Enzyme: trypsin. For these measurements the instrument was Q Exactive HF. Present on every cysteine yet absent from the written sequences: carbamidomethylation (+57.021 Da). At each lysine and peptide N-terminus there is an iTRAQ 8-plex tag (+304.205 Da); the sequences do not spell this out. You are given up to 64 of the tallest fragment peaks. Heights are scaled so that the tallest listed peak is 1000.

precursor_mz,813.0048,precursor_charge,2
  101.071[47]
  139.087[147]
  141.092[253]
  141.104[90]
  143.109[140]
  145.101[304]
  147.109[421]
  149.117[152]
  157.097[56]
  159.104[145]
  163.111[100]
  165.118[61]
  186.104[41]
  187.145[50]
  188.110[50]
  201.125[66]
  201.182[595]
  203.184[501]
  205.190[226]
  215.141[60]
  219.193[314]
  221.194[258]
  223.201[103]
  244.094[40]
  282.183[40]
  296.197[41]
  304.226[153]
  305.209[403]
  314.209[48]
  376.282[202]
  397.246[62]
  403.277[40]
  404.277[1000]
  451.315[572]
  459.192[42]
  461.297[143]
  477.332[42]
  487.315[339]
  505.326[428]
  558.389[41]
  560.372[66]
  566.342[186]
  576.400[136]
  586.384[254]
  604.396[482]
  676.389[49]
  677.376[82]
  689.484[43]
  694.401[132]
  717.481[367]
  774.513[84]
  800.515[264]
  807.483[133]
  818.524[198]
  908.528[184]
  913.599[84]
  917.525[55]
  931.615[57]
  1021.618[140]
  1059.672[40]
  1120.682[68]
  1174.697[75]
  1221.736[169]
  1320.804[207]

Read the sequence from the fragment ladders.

Precursor m/z 813.0048, charge 2+, neutral mass 1623.995 Da.

y series, reading in from the C-terminus, initial value water plus a proton (19.018):
y1 451.315: +432.297 = K(+304.21)
y2 566.342: +115.027 = D
y3 694.401: +128.059 = Q
y4 807.483: +113.082 = L/I
y5 908.528: +101.045 = T
y6 1021.618: +113.090 = L/I
y7 1120.682: +99.064 = V
y8 1221.736: +101.054 = T
Step from the final y ion to the whole peptide (MH+): 403.27 = V with the terminal +304.21

Start at 1.007 (a proton) and follow the b series from the N-terminus:
b1 404.277: +403.270 = V with the terminal +304.21
b2 505.326: +101.049 = T
b3 604.396: +99.070 = V
b4 717.481: +113.085 = L/I
b5 818.524: +101.043 = T
b6 931.615: +113.091 = L/I
b7 1059.672: +128.057 = Q
b8 1174.697: +115.025 = D
The whole peptide (MH+ - H2O) lies 432.29 above the last b ion, matching K(+304.21)

With a calculated mass of 1624.002 Da, VTVLTLQDK is the matched peptide. The mass differences alone cannot distinguish L from I.

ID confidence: confident, 99%
Peak identities: y1 at 451.315; y2 at 566.342; y3 at 694.401; y4 at 807.483; y5 at 908.528; y6 at 1021.618; y7 at 1120.682; y8 at 1221.736; b1 at 404.277; b2 at 505.326; b3 at 604.396; b4 at 717.481; b5 at 818.524; b6 at 931.615; b7 at 1059.672; b8 at 1174.697; y3-18 at 676.389; y3-17 at 677.376; b2-18 at 487.315; b3-18 at 586.384; b5-18 at 800.515; b6-18 at 913.599; a1 at 376.282; a2 at 477.332; a3 at 576.400; a4 at 689.484; int. TV at 201.125; int. QD at 244.094; int. TVL-18 at 296.197; int. TVL at 314.209; immonium Q at 101.071